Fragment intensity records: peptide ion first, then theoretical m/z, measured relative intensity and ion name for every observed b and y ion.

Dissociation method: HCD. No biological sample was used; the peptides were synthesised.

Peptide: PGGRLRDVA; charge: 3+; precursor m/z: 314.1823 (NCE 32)
155.081	16	b2
184.606	6	b4²⁺
189.123	24	y2
241.148	7	b5²⁺
319.198	12	b6²⁺
368.204	103	b4
376.712	60	b7²⁺
393.733	43	y7²⁺
422.243	999	y8²⁺
460.251	51	y4
573.336	133	y5

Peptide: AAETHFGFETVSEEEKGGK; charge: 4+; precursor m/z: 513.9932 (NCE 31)
143.081	403	b2
147.113	367	y1
204.134	72	y2
261.156	157	y3
324.172	45	y6²⁺
388.693	49	y7²⁺
389.251	140	y4
432.209	579	y8²⁺
481.743	189	y9²⁺
510.231	53	b5
518.293	156	y5
532.267	141	y10²⁺
560.934	99	y15³⁺
594.616	140	y16³⁺
637.630	89	y17³⁺
647.336	318	y6
661.309	196	y18³⁺
698.833	88	y13²⁺
772.367	104	y14²⁺
776.378	273	y7
861.389	61	b8
863.411	999	y8
891.421	52	y16²⁺
962.479	103	y9
1063.527	66	y10

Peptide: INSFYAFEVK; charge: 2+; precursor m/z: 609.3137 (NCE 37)
147.113	536	y1
228.134	997	b2
246.181	999	y2
315.166	306	b3
375.224	392	y3
378.700	10	y6²⁺
522.292	825	y4
593.329	879	y5
756.393	914	y6
903.461	276	y7
990.493	463	y8
1104.536	267	y9

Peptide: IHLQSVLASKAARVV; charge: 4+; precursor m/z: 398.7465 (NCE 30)
118.086	75	y1
246.650	34	b4²⁺
251.150	591	b2
322.216	229	y6²⁺
364.234	328	b3
365.732	420	y7²⁺
401.251	676	y8²⁺
444.293	234	y4
457.793	999	y9²⁺
492.293	195	b4
492.300	195	b14³⁺
507.327	79	y10²⁺
515.330	884	y5
550.843	53	y11²⁺
579.325	310	b5
643.425	215	y6
678.393	43	b6
730.457	417	y7
801.494	166	y8
914.578	39	y9

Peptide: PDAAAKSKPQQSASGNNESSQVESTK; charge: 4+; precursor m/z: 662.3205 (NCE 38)
147.113	221	y1
213.087	580	b2
248.160	232	y2
284.124	689	b3
335.193	698	y3
346.185	14	y6²⁺
355.161	384	b4
385.214	22	b8²⁺
389.701	20	y7²⁺
426.198	347	b5
427.558	14	b13³⁺
456.569	21	b14³⁺
464.235	597	y4
475.576	23	b15³⁺
497.769	36	b10²⁺
513.590	61	b16³⁺
551.604	96	b17³⁺
554.293	141	b6
561.799	57	b11²⁺
563.304	631	y5
594.619	61	b18³⁺
605.315	105	b12²⁺
640.833	171	b13²⁺
641.325	231	b7
684.349	106	b14²⁺
691.362	263	y6
712.860	152	b15²⁺
769.420	143	b8
769.882	564	b16²⁺
771.363	69	b23³⁺
778.394	661	y7
826.903	259	b17²⁺
865.426	999	y8
891.424	47	b18²⁺
994.469	122	y9
1122.590	37	b11

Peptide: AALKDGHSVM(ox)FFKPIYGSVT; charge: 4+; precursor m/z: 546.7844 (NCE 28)
110.071	181	immonium H
120.066	999	y1
143.081	56	b2
219.134	56	y2
256.166	47	b3
347.188	48	b7²⁺
390.704	71	b8²⁺
440.238	64	b9²⁺
499.287	24	b5
506.279	35	y9²⁺
513.755	182	b10²⁺
515.934	23	b14³⁺
553.629	99	b15³⁺
587.290	108	b11²⁺
607.983	45	b16³⁺
626.991	97	b17³⁺
653.331	23	y11²⁺
656.001	156	b18³⁺
660.824	141	b12²⁺
693.368	62	b7
724.871	72	b13²⁺
736.388	49	y7
780.400	53	b8
829.940	43	b15²⁺
879.468	108	b9
939.982	32	b17²⁺
983.498	96	b18²⁺
1026.504	25	b10
1320.641	36	b12

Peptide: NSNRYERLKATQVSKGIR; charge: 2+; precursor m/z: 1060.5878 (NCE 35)
175.119	999	y1
345.224	241	y3
472.226	284	b4
764.332	581	b6
824.978	265	y14²⁺
888.479	346	b15²⁺
903.029	588	y15²⁺
916.990	240	b16²⁺
960.050	317	y16²⁺
973.532	612	b17²⁺
1003.566	406	y17²⁺
1087.658	276	y10
1200.742	427	y11
1356.843	292	y12

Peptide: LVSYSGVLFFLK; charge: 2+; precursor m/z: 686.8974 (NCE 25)
147.113	43	y1
213.160	556	b2
260.197	76	y2
300.192	145	b3
407.265	111	y3
455.773	2	y8²⁺
463.255	15	b4
537.305	12	y9²⁺
550.287	32	b5
554.334	94	y4
580.821	33	y10²⁺
607.309	21	b6
630.355	21	y11²⁺
667.418	107	y5
706.377	19	b7
766.486	29	y6
819.461	12	b8
823.508	189	y7
910.540	358	y8
966.529	16	b9
1073.603	151	y9
1113.598	13	b10
1160.635	999	y10
1226.682	5	b11
1259.703	38	y11

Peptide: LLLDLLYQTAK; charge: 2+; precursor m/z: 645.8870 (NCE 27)
147.113	36	y1
218.150	39	y2
227.175	999	b2
319.198	103	y3
340.259	96	b3
362.205	1	y6²⁺
418.747	17	y7²⁺
447.256	113	y4
455.286	263	b4
476.261	1	y8²⁺
532.803	50	y9²⁺
568.370	129	b5
589.345	17	y10²⁺
610.320	429	y5
681.455	34	b6
723.404	337	y6
836.488	225	y7
844.518	8	b7
951.515	492	y8
972.576	5	b8
1064.599	773	y9
1073.624	3	b9
1177.683	63	y10

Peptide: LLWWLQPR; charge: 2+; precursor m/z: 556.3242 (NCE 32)
175.119	66	y1
227.175	223	b2
272.172	344	y2
350.200	13	y5²⁺
400.230	237	y3
413.255	119	b3
443.240	101	y6²⁺
513.314	811	y4
599.334	43	b4
699.394	999	y5
840.477	9	b6
885.473	898	y6
998.557	77	y7

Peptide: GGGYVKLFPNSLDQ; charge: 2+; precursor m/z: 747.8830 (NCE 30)
115.050	13	b2
147.076	653	y1
172.072	29	b3
262.103	989	y2
335.135	247	b4
375.187	83	y3
411.729	7	b8²⁺
434.203	252	b5
460.255	44	b9²⁺
462.219	63	y4
517.277	43	b10²⁺
531.285	15	y9²⁺
560.793	140	b11²⁺
562.298	75	b6
576.262	25	y5
617.335	8	b12²⁺
673.315	654	y6
674.848	10	b13²⁺
675.382	431	b7
719.372	29	y13²⁺
820.384	134	y7
822.451	999	b8
919.504	46	b9
933.468	18	y8
1033.547	88	b10
1061.563	90	y9
1120.579	157	b11
1160.631	45	y10
1233.663	170	b12
1348.690	150	b13

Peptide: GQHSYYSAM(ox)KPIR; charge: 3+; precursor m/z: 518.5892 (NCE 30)
175.119	317	y1
186.087	478	b2
323.146	357	b3
330.697	296	y5²⁺
385.256	966	y3
409.731	207	y7²⁺
447.691	181	b8²⁺
513.351	405	y4
572.795	298	y9²⁺
616.311	914	y10²⁺
660.386	245	y5
684.840	999	y11²⁺
818.455	238	y7
894.374	184	b8